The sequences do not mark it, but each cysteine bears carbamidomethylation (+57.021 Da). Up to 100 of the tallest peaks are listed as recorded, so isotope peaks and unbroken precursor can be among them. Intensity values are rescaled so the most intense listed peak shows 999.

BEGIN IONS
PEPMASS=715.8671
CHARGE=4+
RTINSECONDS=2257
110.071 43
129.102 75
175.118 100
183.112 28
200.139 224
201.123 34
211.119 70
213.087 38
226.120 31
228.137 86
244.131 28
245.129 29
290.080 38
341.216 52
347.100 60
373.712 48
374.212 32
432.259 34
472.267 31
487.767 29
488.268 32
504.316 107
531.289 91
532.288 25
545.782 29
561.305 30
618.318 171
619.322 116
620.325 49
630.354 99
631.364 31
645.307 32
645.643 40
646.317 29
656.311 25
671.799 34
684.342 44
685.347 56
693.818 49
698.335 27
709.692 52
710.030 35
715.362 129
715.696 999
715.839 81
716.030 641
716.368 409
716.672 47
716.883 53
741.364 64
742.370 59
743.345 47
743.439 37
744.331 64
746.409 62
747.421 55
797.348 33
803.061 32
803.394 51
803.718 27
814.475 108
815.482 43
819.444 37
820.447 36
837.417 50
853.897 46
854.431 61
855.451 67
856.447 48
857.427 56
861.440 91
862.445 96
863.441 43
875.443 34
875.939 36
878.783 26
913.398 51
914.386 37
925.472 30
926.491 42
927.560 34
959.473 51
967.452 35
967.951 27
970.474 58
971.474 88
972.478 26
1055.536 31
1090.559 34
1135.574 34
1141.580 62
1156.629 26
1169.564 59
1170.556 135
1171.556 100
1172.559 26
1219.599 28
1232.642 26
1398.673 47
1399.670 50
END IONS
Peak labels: 175.118 (y1 +R), 531.289 (y4 +QLD), 630.354 (y5 +V), 743.439 (y6 +L), 814.475 (y7 +A), 927.560 (y8 +I), 1156.629 (y10 +ND), 875.443 (y15(2+)), 803.061 (y20(3+)), 228.137 (b2 +NI), 341.216 (b3 +L), 967.452 (b16(2+)), 645.307 (b16(3+)), 200.139 (a2), 110.071 (imm. H), 532.288 (y4 isotope), 645.643 (b16(3+) isotope), 803.394 (y20(3+) isotope), 815.482 (y7 isotope), 875.939 (y15(2+) isotope), 967.951 (b16(2+) isotope)
First choice: NILIHDNYKPETHENDIALVQLDR (prob. 0.99)
Chemical formula: C125H198N36O41
Calculated monoisotopic mass: 2859.4515 Da
Bonds covered: 11 of 23
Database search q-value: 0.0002
From protein: Transmembrane serine protease 11D (TMPRSS11D, F1N205)
Residues whose order the peaks leave open: N1-I2, H5-K9, P10-E14, N15-D16, Q21-D23
Probable second peptide in the scan: ARPFPDGLAEDIDKGEVSAR [z=3] - 472.267 (b4), 618.318 (y6), 684.342 (b6), 741.364 (b7), 746.409 (y7), 861.440 (y8)

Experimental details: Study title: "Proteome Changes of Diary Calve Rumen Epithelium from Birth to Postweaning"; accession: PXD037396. The analysed material came from Bos taurus. The sample: strain: Holstein; material: rumen epithelium. Proteins were subjected to digestion with trypsin. These are HCD spectra acquired on Q Exactive HF.